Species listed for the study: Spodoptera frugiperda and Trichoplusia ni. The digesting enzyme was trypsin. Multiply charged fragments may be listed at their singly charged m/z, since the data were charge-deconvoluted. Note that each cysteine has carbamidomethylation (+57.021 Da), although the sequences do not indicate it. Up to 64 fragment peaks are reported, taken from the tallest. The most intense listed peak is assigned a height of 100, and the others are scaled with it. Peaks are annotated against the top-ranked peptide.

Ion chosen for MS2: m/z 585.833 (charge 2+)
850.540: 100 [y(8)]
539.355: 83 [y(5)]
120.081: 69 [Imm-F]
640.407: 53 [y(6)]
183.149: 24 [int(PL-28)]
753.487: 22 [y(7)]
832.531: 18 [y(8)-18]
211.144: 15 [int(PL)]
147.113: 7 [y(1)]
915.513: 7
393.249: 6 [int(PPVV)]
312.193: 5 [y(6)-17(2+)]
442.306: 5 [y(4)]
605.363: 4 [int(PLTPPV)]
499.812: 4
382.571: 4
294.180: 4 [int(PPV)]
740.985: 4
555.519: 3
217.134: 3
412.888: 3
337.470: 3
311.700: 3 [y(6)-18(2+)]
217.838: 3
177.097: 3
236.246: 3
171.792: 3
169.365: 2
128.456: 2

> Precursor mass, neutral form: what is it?
1169.651 Da, calculated as (m/z − 1.00728) × 2.

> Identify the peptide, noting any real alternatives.
[Acetyl]-MFPLTPPVVK (confidence 0.99)

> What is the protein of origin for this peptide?
Mothers against decapentaplegic homolog (LOC118279647, A0A2H1VIR2, Spodoptera frugiperda), residues 1 to 10; it is shared, with other genes numbering 1.

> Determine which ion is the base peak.
The ion y(8) gives the peak at m/z 850.540; it corresponds to the last 8 residues (PLTPPVVK), charge 1+.

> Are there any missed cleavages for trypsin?
No missed cleavages.